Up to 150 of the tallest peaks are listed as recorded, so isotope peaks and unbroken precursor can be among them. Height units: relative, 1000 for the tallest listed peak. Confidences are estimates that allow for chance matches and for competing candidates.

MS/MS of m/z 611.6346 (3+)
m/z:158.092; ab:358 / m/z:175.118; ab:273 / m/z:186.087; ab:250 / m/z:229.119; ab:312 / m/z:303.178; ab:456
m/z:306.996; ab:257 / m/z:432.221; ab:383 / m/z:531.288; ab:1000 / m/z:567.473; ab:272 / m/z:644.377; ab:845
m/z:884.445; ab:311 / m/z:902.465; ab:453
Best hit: NADVMLGMVEEIVEQR (prob. 0.90)
PTMs: none; Intensity explained: 90%; Measured neutral mass: 1831.882 Da; Residues the ladder does not order: N1-A2, D3-V9
Peak identities:
175.118: y1
303.178: y2
432.221: y3
531.288: y4
644.377: y5
902.465: y7
186.087: b2
884.445: y7-H2O
158.092: a2
229.119: internal VE

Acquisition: The sample was taken from Microbacterium sp. The study examines the proteome of Microbacterium sp. HG3 exposed to 10 µM uranyl nitrate compared with unexposed control cultures. Samples were taken 30 min, 4 h and 24 h after exposure, and spectra were searched against a protein database derived from the strain's complete genome. Conditions of this sample: strain: HG3. The protease here was trypsin. Analysis was carried out on Q Exactive HF.